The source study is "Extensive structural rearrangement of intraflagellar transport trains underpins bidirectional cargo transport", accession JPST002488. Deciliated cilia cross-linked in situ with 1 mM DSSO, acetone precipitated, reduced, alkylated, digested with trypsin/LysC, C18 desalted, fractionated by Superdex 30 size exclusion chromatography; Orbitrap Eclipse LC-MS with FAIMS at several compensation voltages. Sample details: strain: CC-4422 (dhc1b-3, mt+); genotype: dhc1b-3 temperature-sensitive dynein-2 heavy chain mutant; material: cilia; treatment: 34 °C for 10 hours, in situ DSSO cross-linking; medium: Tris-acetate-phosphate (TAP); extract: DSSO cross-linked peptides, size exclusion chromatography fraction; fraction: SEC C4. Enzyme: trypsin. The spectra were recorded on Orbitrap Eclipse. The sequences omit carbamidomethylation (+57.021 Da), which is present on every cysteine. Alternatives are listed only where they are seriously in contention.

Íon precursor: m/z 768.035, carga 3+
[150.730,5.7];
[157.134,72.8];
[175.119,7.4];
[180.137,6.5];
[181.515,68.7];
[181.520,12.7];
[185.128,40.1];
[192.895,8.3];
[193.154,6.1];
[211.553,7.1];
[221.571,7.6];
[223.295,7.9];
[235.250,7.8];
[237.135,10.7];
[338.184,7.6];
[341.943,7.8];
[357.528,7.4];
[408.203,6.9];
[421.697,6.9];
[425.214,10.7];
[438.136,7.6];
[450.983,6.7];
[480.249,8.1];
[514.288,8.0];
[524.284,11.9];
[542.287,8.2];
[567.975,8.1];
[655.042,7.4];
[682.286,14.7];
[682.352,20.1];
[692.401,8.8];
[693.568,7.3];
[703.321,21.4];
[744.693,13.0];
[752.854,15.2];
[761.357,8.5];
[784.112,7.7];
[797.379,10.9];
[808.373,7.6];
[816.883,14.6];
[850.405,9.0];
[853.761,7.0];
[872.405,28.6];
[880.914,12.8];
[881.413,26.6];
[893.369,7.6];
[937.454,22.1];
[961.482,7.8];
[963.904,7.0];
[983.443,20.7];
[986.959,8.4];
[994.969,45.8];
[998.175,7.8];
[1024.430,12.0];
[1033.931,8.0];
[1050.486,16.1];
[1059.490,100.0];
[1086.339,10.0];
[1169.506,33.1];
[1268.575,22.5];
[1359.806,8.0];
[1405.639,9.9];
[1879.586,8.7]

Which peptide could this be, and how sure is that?
ALEDLQQVHVGEGEDGTVSYR
Match confidence: very high

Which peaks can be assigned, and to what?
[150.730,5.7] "?";
[157.134,72.8] "a2+";
[175.119,7.4] "y1+";
[180.137,6.5] "?";
[181.515,68.7] "?";
[181.520,12.7] "?";
[185.128,40.1] "b2+";
[192.895,8.3] "?";
[193.154,6.1] "?";
[211.553,7.1] "?";
[221.571,7.6] "?";
[223.295,7.9] "?";
[235.250,7.8] "?";
[237.135,10.7] "internal VH";
[338.184,7.6] "y2+";
[341.943,7.8] "?";
[357.528,7.4] "?";
[408.203,6.9] "?";
[421.697,6.9] "?";
[425.214,10.7] "y3+";
[438.136,7.6] "?";
[450.983,6.7] "?";
[480.249,8.1] "?";
[514.288,8.0] "a5+";
[524.284,11.9] "y4+";
[542.287,8.2] "b5+";
[567.975,8.1] "?";
[655.042,7.4] "?";
[682.286,14.7] "?";
[682.352,20.1] "y6+";
[692.401,8.8] "?";
[693.568,7.3] "?";
[703.321,21.4] "y13++";
[744.693,13.0] "?";
[752.854,15.2] "y14++";
[761.357,8.5] "?";
[784.112,7.7] "?";
[797.379,10.9] "y7+";
[808.373,7.6] "y15-NH3++";
[816.883,14.6] "y15++";
[850.405,9.0] "?";
[853.761,7.0] "?";
[872.405,28.6] "y16-NH3++";
[880.914,12.8] "y16++";
[881.413,26.6] "y16++ iso1";
[893.369,7.6] "?";
[937.454,22.1] "y17++";
[961.482,7.8] "?";
[963.904,7.0] "?";
[983.443,20.7] "y9+";
[986.959,8.4] "?";
[994.969,45.8] "y18++";
[998.175,7.8] "?";
[1024.430,12.0] "?";
[1033.931,8.0] "?";
[1050.486,16.1] "y19-H2O++";
[1059.490,100.0] "y19++";
[1086.339,10.0] "?";
[1169.506,33.1] "y11+";
[1268.575,22.5] "y12+";
[1359.806,8.0] "?";
[1405.639,9.9] "y13+";
[1879.586,8.7] "?"

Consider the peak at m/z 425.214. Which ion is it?
You are looking at y3+ at m/z 425.214, which corresponds to the last 3 residues (SYR), charge 1+.

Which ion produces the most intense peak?
The peak at m/z 1059.490 belongs to y19++, i.e. the last 19 residues (EDLQQVHVGEGEDGTVSYR), charge 2+.